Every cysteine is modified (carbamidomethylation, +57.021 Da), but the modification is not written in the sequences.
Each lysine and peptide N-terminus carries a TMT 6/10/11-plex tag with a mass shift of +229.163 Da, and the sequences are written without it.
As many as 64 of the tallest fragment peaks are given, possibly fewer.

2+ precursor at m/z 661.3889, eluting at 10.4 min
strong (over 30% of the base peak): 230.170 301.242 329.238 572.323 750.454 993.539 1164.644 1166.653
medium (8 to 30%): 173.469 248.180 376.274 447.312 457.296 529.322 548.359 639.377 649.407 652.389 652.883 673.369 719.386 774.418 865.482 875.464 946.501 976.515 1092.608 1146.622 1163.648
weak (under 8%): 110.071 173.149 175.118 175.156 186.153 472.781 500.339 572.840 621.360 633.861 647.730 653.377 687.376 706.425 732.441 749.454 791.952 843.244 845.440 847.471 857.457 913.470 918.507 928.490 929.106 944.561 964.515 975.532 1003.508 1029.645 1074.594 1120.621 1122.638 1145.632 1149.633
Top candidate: VQDTTTAK
ID confidence: almost certain
Modified residues: only the fixed ones
Chemical formula: C51[13C]8H102N12[15N]2O19
Calculated monoisotopic mass: 1320.7655 Da
Bond coverage: 7 of 7
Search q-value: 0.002
Protein: Ribonucleoside-diphosphate reductase (CTHT_0007080, G0RYL1)
Position in protein: 760-767
Organism: Chaetomium thermophilum
Residues whose order the peaks leave open: none
What each peak is: y1 +K at 376.274 | y2 +A at 447.312 | y3 +T at 548.359 | y4 +T at 649.407 | y5 +T at 750.454 | y6 +D at 865.482 | y7 +Q at 993.539 | b1 +V at 329.238 | b2 +Q at 457.296 | b3 +D at 572.323 | b4 +T at 673.369 | b5 +T at 774.418 | b6 +T at 875.464 | b7 +A at 946.501 | y5-H2O at 732.441 | y6-H2O at 847.471 | y7-H2O at 975.532 | y7-NH3 at 976.515 | b6-H2O at 857.457 | b7-H2O at 928.490 | a1 at 301.242 | a7 at 918.507 | parent-H2O^2+ at 652.389 | intact tag at 230.170

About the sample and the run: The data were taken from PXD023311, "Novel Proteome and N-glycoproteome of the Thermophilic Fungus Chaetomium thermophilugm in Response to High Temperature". The analysed material came from Thermochaetoides thermophila. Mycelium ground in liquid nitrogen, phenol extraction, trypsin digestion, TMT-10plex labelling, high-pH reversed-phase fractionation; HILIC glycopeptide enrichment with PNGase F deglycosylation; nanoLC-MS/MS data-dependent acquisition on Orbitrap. Sample details: strain: CGMCC 3.17990; material: mycelium; medium: CCM medium; time: 3 days growth; temperature: 30, 50 and 55 °C mixed in one TMT set; fraction: 16. Digestion of the proteins employed trypsin. Tandem mass spectra were obtained on Q Exactive Plus by means of HCD fragmentation.